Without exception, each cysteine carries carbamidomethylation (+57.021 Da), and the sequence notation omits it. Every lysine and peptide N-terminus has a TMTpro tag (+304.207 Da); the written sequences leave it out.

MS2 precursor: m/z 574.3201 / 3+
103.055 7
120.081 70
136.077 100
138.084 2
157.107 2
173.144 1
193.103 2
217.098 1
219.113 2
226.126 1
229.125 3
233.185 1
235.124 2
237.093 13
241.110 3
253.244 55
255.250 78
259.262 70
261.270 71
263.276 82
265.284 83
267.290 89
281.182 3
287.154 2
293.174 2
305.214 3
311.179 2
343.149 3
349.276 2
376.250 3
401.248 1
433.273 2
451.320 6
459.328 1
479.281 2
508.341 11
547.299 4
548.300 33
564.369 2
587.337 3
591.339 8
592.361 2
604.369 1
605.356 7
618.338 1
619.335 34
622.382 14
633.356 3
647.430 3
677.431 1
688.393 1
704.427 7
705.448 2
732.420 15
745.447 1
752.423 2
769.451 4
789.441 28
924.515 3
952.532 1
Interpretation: AGDALGYFNGK (99%)
Mods: only the fixed ones | Theoretical neutral mass: 1719.9441 Da | Matched intensity: 36% | Cleavages seen: 10 of 10 | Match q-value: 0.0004 | Precursor neutral mass: 1719.938 Da | Residues whose order the peaks leave open: none
Peak annotations:
imm F: 120.081
imm Y: 136.077
whole tag: 305.214
b1: 376.250
b2: 433.273
y1: 451.320
y2: 508.341
b3: 548.300
y8(2+): 587.337
a4: 591.339
y3-H2O: 604.369
y3-NH3: 605.356
b4: 619.335
y3: 622.382
a5: 704.427
b5: 732.420
y4-NH3: 752.423
y4: 769.451
b6: 789.441

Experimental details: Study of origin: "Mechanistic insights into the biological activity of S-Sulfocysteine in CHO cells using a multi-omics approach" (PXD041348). The origin of the sample is Cricetulus griseus. The study examines how S-sulfocysteine, a cysteine derivative used in feeds, is taken up and metabolized by antibody-producing CHO-K1 GS cells during a fed-batch process. Cells fed cysteine or S-sulfocysteine were sampled over culture days for metabolomics and TMT-based proteomics. These runs are high-pH fractions of one TMT-multiplexed day-10 proteome sample. The proteins were cleaved with trypsin. Spectra were acquired on timsTOF Pro.